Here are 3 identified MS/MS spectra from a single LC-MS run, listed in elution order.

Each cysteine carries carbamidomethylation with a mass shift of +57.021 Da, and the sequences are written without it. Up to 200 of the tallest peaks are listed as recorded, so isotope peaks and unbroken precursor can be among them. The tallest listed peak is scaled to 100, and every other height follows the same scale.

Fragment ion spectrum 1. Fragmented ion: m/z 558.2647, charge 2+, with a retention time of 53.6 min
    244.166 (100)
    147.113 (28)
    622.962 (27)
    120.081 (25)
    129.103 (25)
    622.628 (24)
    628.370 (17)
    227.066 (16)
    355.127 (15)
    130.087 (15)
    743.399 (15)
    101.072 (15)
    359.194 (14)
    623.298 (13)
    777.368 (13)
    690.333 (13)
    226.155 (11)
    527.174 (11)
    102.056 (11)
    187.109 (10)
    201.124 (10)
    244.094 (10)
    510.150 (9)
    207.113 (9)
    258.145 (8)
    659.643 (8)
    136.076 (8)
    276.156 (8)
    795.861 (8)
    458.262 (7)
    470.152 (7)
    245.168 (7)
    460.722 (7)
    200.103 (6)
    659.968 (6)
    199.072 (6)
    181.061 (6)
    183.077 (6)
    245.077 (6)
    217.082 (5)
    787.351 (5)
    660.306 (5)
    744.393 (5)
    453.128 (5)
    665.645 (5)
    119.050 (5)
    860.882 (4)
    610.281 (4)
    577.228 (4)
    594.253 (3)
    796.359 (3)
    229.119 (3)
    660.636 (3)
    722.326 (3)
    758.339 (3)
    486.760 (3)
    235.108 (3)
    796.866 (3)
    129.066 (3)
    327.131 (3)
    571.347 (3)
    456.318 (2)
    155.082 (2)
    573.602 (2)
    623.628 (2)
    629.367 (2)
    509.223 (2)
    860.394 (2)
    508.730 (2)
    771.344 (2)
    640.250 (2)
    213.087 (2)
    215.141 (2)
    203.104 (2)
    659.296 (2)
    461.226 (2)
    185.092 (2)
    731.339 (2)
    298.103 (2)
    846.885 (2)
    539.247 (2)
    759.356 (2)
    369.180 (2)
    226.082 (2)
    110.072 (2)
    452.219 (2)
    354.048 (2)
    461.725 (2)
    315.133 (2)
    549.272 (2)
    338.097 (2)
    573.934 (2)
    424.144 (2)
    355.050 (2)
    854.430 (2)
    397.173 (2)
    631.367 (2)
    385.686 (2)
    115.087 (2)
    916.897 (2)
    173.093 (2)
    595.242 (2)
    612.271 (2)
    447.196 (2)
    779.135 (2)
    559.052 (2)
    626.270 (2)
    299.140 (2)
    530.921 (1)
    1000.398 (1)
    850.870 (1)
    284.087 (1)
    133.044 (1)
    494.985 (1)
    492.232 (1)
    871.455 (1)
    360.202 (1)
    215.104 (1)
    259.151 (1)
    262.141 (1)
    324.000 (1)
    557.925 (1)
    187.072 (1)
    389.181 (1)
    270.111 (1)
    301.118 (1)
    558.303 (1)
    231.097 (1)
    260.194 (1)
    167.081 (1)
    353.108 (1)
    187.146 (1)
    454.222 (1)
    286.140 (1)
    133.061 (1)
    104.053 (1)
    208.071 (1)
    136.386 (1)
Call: EDQN[Deamidated]GLVDPK [firm, 99%]
Mods: deamidation on N4; Molecular formula: C46H74N12O20; Theoretical neutral mass: 1114.5142 Da; Protein's organism: Homo sapiens
What each peak is: 244.166 (y2) | 147.113 (y1) | 129.103 (y1-18) | 628.370 (y6) | 227.066 (b2-18) | 355.127 (b3-18) | 130.087 (y1-17) | 743.399 (y7) | 101.072 (immonium Q) | 359.194 (y3) | 226.155 (y2-18) | 527.174 (b5-18) | 102.056 (a1) | 458.262 (y4) | 470.152 (b4-18) | 245.168 (y2 iso1) | 245.077 (b2) | 217.082 (a2) | 571.347 (y5) | 854.430 (y8-17) | 871.455 (y8) | 301.118 (int QN[Deamidated]G) | 286.140 (int N[Deamidated]GL)

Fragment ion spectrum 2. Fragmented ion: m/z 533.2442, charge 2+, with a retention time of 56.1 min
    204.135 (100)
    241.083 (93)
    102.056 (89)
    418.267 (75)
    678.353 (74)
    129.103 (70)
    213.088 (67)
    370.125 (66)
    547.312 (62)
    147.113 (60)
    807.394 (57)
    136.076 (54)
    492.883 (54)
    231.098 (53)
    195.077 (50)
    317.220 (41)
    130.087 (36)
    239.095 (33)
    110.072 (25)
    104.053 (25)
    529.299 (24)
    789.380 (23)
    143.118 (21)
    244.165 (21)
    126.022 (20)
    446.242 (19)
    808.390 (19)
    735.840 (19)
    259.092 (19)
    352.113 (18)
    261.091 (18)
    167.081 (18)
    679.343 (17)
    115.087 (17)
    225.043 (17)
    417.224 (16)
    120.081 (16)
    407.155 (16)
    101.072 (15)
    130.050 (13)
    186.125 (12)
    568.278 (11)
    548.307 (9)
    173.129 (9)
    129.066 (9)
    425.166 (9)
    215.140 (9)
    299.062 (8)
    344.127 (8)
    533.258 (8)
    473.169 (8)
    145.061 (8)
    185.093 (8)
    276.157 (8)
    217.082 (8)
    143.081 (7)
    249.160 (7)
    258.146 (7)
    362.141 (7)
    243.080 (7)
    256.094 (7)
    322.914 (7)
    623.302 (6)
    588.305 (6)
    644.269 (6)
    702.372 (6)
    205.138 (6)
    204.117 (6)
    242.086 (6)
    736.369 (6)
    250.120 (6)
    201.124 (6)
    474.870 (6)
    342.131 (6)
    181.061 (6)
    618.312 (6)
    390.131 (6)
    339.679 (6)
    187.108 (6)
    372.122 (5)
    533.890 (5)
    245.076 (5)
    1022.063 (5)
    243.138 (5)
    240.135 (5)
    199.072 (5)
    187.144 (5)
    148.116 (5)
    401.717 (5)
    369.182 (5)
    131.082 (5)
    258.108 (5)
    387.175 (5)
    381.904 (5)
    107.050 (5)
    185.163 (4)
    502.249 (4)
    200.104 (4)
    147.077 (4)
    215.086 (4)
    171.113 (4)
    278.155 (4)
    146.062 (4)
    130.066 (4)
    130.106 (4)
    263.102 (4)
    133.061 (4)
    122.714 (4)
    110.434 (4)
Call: EEEMETLGK [firm, 99%]
Mods: none; Molecular formula: C43H72N10O19S; Theoretical neutral mass: 1064.4696 Da; Protein's organism: Homo sapiens
What each peak is: 204.135 (y2) | 241.083 (b2-18) | 102.056 (a1) | 418.267 (y4) | 678.353 (y6) | 129.103 (y1-18) | 370.125 (b3-18) | 547.312 (y5) | 147.113 (y1) | 807.394 (y7) | 231.098 (a2) | 317.220 (y3) | 130.087 (y1-17) | 104.053 (immonium M) | 529.299 (y5-18) | 789.380 (y7-18) | 143.118 (int LG-28) | 808.390 (y7 iso1) | 259.092 (b2) | 261.091 (int EM) | 186.125 (y2-18) | 215.140 (int TL) | 344.127 (int MET-18) | 362.141 (int MET) | 243.080 (int EM-18) | 205.138 (y2 iso1) | 242.086 (b2-18 iso1) | 201.124 (y4-17^2+) | 390.131 (int EEM) | 339.679 (y6^2+) | 187.108 (y2-17) | 372.122 (int EEM-18) | 187.144 (int TL-28) | 148.116 (y1 iso1) | 171.113 (int LG)

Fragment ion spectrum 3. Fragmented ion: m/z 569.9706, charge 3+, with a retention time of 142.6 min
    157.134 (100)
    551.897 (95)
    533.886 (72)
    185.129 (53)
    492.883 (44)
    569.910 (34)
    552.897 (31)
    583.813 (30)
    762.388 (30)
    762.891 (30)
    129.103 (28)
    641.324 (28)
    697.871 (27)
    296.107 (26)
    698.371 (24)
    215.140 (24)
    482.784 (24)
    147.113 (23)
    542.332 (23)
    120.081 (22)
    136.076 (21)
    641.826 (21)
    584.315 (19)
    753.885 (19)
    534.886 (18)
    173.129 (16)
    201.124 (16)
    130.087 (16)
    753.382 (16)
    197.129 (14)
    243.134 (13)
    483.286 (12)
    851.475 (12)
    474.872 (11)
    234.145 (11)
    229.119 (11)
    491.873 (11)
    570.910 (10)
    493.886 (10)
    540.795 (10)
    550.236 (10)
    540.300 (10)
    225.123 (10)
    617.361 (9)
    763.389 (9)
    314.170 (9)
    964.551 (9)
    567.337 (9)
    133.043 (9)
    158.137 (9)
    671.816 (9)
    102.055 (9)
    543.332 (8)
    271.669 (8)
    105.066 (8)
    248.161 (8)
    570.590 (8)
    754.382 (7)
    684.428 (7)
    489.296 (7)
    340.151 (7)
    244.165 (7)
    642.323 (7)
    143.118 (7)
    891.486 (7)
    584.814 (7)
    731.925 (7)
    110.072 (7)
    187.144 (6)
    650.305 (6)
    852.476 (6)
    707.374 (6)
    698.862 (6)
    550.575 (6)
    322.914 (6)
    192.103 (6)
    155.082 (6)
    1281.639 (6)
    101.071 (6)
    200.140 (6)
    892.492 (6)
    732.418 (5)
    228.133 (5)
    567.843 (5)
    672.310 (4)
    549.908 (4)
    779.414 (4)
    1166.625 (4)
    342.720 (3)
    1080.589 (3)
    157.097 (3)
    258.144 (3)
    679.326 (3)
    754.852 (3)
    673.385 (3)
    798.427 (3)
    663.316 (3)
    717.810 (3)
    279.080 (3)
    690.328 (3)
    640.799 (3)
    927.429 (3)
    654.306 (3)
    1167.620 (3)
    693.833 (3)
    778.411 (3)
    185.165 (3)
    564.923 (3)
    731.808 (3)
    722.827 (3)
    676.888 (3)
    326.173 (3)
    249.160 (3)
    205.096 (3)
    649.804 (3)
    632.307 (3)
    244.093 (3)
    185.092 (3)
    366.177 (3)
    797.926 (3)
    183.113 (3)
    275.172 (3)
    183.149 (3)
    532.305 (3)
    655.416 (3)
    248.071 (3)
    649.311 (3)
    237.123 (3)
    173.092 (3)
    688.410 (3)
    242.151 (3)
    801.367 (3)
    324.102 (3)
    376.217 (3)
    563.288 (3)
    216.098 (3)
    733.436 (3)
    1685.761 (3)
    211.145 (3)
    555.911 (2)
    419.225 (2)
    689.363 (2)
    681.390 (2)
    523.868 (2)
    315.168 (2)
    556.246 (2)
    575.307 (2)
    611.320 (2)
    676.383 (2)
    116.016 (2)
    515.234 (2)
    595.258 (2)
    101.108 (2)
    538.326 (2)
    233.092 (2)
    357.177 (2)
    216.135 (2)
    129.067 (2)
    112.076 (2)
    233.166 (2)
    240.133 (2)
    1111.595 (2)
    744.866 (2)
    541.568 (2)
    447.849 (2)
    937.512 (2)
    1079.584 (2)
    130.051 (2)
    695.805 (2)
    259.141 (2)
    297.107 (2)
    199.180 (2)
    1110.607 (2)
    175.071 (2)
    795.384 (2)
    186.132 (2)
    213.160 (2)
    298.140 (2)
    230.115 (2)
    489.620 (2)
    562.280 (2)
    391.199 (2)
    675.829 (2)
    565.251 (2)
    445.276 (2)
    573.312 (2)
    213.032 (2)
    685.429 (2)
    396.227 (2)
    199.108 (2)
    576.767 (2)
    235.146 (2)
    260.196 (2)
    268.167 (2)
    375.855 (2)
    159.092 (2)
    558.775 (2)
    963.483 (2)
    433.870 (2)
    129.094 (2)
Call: ALELDSN[Deamidated]LYRIGQSK [firm, 99%]
Mods: deamidation on N7; Molecular formula: C74H122N20O26; Theoretical neutral mass: 1706.8839 Da; Protein's organism: Homo sapiens
What each peak is: 157.134 (a2) | 185.129 (b2) | 583.813 (y10^2+) | 762.388 (y13^2+) | 762.891 (y13^2+ iso1) | 129.103 (y1-18) | 641.324 (y11^2+) | 697.871 (y12^2+) | 698.371 (y12^2+ iso1) | 482.784 (y8^2+) | 147.113 (y1) | 136.076 (immonium Y) | 641.826 (y11^2+ iso1) | 584.315 (y10^2+ iso1) | 753.885 (y13-17^2+) | 130.087 (y1-17) | 753.382 (y13-18^2+) | 483.286 (y8^2+ iso1) | 851.475 (y7) | 234.145 (y2) | 540.300 (y9^2+) | 763.389 (y13^2+ iso2) | 314.170 (b3) | 964.551 (y8) | 158.137 (a2 iso1) | 102.055 (immonium E) | 754.382 (y13-17^2+ iso1) | 642.323 (y11^2+ iso2) | 584.814 (y10^2+ iso2) | 852.476 (y7 iso1) | 1281.639 (y11) | 101.071 (immonium Q) | 1166.625 (y10) | 258.144 (y5-17^2+) | 1167.620 (y10 iso1) | 532.305 (y5) | 173.092 (y3-17^2+) | 688.410 (y6) | 419.225 (y4) | 689.363 (y12-17^2+) | 575.307 (y10-17^2+) | 101.108 (immonium K) | 216.135 (y2-18) | 1079.584 (y9) | 186.132 (b2 iso1) | 235.146 (y2 iso1)

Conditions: Sample species: Homo sapiens. Experimental condition: material: colorectal tissue, microdissected cells (FFPE); clinical group: adenoma. The peptides come from proteins digested with trypsin. The fragments were produced by HCD.